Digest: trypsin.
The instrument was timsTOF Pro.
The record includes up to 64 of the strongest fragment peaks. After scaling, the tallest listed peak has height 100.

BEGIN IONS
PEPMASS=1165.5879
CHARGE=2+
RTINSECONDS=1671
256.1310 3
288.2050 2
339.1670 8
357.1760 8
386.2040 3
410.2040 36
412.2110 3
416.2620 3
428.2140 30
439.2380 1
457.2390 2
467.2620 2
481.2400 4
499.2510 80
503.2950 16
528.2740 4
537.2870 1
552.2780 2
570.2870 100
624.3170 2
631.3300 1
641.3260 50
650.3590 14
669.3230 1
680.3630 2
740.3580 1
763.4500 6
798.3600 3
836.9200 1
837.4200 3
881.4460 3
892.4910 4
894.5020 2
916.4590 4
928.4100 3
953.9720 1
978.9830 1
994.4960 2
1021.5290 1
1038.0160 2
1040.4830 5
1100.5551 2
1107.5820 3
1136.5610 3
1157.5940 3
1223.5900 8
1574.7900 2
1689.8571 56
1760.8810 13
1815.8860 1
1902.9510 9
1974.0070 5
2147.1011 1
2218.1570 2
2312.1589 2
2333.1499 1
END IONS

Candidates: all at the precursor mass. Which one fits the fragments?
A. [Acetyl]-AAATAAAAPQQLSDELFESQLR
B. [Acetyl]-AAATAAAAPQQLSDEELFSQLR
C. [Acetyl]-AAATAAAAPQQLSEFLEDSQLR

[Acetyl]-AAATAAAAPQQLSDEELFSQLR (B). The number of matched b and y ions is 21 for A, 23 for B and 19 for C.

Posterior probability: 99%
Assigned peaks: b3 256.1310; y2 288.2050; b4-H2O 339.1670; b4 357.1760; b5-H2O 410.2040; y3 416.2620; b5 428.2140; internal-QQLS 457.2390; internal-PQQL 467.2620; b6-H2O 481.2400; b6 499.2510; y4 503.2950; b7-H2O 552.2780; b7 570.2870; b8 641.3260; y5 650.3590; internal-PQQLSD 669.3230; y6 763.4500; y14-NH3 2+ 836.9200; y7 892.4910; y16 2+ 916.4590; y18-NH3 2+ 978.9830; b11 994.4960; y8 1021.5290; y19 2+ 1038.0160; y21-NH3 2+ 1100.5551; b12 1107.5820; y9 1136.5610; y10 1223.5900; y13-H2O 1574.7900; y14 1689.8571; y15 1760.8810; y17 1902.9510; y18 1974.0070